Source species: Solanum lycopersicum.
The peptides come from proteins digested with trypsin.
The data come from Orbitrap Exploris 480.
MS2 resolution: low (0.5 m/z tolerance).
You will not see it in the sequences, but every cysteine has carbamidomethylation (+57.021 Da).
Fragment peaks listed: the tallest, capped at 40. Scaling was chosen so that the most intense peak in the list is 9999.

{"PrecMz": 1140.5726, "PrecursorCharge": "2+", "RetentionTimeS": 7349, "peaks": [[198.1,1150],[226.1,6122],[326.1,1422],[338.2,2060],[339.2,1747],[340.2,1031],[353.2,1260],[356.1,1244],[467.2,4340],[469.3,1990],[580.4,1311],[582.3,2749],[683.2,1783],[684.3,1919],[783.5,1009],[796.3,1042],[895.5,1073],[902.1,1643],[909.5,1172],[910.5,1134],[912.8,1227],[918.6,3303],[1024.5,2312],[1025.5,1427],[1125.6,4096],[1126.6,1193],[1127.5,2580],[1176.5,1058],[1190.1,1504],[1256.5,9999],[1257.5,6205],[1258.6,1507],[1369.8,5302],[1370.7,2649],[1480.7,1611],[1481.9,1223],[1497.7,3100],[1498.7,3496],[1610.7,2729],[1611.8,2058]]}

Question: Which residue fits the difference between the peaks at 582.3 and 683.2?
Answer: That is a gap of 100.9, so it matches threonine (T) (residue mass 101.0).

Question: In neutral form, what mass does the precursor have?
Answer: It is 2279.131 Da, since (m/z − 1.00728) × 2 gives that value.

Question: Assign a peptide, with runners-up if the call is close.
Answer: EVDTPQLQIMTNNLTLMYR, probability 90% / DVETPQLQIMTNNLTLMYR, probability 10%

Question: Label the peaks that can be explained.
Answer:
m/z 326.1: b3-18
m/z 338.2: y2
m/z 469.3: y3
m/z 582.3: y4
m/z 683.2: y5
m/z 783.5: b7
m/z 796.3: y6
m/z 909.5: y15-18^2
m/z 910.5: y7
m/z 918.6: y15^2
m/z 1024.5: y8 or b9
m/z 1125.6: y9
m/z 1126.6: y9 isotope
m/z 1256.5: y10
m/z 1257.5: y10 isotope
m/z 1369.8: y11
m/z 1370.7: b12
m/z 1480.7: y12-17
m/z 1481.9: y12-17 isotope
m/z 1497.7: y12
m/z 1498.7: y12 isotope

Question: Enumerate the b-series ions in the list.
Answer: b7 and b12.

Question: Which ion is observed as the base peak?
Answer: You are looking at y10 at m/z 1256.5, which corresponds to the last 10 residues (MTNNLTLMYR), charge 1+.

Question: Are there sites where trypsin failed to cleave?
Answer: No missed sites.

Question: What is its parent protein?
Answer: Polyphenol oxidase E, chloroplastic (Q08307), residues 275 to 293; it is shared, with other genes numbering 2.